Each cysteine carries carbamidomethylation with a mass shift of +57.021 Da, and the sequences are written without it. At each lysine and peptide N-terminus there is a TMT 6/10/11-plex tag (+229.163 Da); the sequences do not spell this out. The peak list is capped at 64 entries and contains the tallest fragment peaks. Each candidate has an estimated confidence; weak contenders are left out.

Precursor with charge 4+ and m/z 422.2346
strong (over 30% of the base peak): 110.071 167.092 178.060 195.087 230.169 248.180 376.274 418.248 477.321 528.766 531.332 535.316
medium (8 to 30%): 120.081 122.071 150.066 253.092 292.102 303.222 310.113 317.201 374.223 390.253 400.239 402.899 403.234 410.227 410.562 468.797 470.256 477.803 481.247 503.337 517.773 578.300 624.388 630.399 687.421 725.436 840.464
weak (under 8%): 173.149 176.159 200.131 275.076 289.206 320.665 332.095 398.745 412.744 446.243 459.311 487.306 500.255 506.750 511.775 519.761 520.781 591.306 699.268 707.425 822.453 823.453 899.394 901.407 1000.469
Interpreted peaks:
376.274	y1
477.321	y2
624.388	y3
725.436	y4
500.255	y6++
528.766	y7++
578.300	y8++
317.201	b1
418.248	b2
531.332	b3
630.399	b4
687.421	b5
412.744	b6++
481.247	b7++
459.311	y2-H2O
707.425	y4-H2O
519.761	y7-H2O++
400.239	b2-H2O
289.206	a1
390.253	a2
503.337	a3
167.092	internal-GH-CO
195.087	internal-GH
275.076	internal-HD[Cation:Na]
332.095	internal-GHD[Cation:Na]
110.071	imm H
120.081	imm F
230.169	tag ion
Peptide call: STLVGHDTFTK, carrying a sodium ion in place of a proton (+21.982 Da) at an undetermined site
Posterior probability: 0.90
Precursor neutral mass: 1684.909 Da

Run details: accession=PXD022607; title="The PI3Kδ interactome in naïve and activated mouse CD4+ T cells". The sample under study is from Mus musculus. Affinity purification of biotin-tagged PI3K p110δ from primary mouse CD4+ T cells, compared with control purifications from BirA-only mice, identifies the p110δ interactome. Purifications from unstimulated and TCR-stimulated cells were compared, and the interactome of naïve CD4+ T cells was compared with that of IL-2-expanded T cell blasts. Three independent experiments were TMT10plex-labelled and pooled. Sample conditions: material: CD4+ T cell blasts; extract: streptavidin affinity purification; mixed: p110δ-AviTag vs control pull-down, unstimulated vs TCR-stimulated. Proteins were subjected to digestion with trypsin. Recorded with HCD fragmentation (instrument: Q Exactive Plus).